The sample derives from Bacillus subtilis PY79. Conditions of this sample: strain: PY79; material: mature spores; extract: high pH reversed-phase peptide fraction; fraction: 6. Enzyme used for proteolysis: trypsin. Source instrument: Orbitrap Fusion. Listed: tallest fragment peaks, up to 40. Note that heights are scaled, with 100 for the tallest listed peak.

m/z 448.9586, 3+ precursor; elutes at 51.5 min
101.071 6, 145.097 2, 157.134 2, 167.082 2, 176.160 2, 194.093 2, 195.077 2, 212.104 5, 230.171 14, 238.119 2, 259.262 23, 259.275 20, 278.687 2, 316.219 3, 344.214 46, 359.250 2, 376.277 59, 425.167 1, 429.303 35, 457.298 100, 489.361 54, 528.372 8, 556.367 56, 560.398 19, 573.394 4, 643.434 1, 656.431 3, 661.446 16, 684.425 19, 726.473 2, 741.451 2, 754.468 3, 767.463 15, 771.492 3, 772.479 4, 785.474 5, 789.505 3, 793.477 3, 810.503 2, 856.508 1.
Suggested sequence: [+229.1629]-NIVQTAIK[+229.1629] 99%
Molecular formula: C55[13C]8H111N13[15N]2O16
Calculated mass: 1343.8542 Da
Mass error: -0.2 ppm
Matched intensity: 85%
Cleavages seen: 7 of 7
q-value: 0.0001
Organism: Bacillus subtilis
Neutral mass: 1343.854 Da
Assigned peaks: 457.298 is b2; 376.277 is y1; 556.367 is b3; 489.361 is y2; 344.214 is b1; 429.303 is a2; 560.398 is y3; 684.425 is b4; 661.446 is y4; 767.463 is b5-H2O; 230.171 is intact tag; 528.372 is a3; 101.071 is immonium Q; 785.474 is b5; 772.479 is y5-NH3; 316.219 is a1; 656.431 is a4; 771.492 is y5-H2O; 789.505 is y5; 359.250 is y1-NH3; 856.508 is b6; 643.434 is y4-H2O